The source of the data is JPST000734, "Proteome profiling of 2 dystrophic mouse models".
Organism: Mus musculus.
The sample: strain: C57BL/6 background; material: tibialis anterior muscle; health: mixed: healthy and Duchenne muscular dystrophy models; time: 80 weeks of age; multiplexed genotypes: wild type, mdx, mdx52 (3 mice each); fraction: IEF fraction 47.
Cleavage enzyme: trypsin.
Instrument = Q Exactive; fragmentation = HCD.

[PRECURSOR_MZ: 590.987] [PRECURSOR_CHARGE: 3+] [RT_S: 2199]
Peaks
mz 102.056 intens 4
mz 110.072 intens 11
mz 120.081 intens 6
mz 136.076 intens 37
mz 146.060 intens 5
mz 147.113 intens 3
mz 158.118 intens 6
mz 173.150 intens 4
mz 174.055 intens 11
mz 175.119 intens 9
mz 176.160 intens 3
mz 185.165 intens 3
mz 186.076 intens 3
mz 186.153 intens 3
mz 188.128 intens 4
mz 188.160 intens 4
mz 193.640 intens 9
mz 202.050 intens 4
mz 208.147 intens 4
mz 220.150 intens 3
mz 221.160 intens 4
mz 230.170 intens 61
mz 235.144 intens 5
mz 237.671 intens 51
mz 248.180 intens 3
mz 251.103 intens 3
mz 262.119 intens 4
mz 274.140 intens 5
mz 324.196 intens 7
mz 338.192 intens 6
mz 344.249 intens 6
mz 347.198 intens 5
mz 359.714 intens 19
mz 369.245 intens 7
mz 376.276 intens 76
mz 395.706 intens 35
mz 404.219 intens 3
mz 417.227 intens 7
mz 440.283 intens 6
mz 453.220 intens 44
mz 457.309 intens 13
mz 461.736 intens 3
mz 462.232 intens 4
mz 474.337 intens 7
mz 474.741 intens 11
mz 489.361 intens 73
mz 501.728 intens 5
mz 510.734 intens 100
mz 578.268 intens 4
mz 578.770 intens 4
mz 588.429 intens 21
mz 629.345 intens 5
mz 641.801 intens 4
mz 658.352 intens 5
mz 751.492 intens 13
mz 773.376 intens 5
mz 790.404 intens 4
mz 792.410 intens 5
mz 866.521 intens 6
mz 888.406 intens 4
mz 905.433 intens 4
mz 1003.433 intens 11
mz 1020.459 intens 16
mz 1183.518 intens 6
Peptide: (tmt)-RAW(diox)DDDYVLK(tmt) - probable, 90%
Mods: a TMT 6/10/11-plex tag on the N-terminus, dioxidation on W3 and a TMT 6/10/11-plex tag on K10
Formula: C74[13C]8H125N17[15N]2O24
Calculated monoisotopic mass: 1769.9354 Da
Protein's organism: Mus musculus
Observed mass: 1769.939 Da
Order not fixed by the main ion series: none
Peak identities: 136.08 imm. Y, 193.64 b1++, 220.15 b2-H2O++, 230.17 intact tag, 338.19 b3++, 376.28 y1, 395.71 b4++, 440.28 b2-NH3, 453.22 b5++, 457.31 b2, 489.36 y2, 501.73 b6-H2O++, 510.73 b6++, 588.43 y3, 641.80 b8++, 658.35 b3-NH3, 751.49 y4, 773.38 b4-NH3, 790.40 b4, 866.52 y5, 888.41 b5-NH3, 905.43 b5, 1003.43 b6-NH3, 1020.46 b6, 1183.52 b7